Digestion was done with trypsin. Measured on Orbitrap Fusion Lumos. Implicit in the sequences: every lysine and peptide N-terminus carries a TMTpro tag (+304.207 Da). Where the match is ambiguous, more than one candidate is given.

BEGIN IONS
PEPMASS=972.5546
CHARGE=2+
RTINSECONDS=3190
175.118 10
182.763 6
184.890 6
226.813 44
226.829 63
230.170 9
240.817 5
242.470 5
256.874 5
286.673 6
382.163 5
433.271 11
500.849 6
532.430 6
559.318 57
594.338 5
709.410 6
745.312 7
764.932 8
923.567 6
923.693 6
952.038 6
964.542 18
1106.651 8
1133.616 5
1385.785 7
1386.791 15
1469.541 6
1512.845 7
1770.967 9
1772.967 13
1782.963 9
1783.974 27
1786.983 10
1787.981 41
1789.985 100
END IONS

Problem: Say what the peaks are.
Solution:
- y1, 175.118
- y5, 559.318
- y7, 1106.651
- b1, 433.271
- b6, 1385.785

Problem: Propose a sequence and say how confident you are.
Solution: QYIEKDAALER
Probability correct: 0.99
Lower-ranked matches: n/a

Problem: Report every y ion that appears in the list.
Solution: y1, y5 and y7.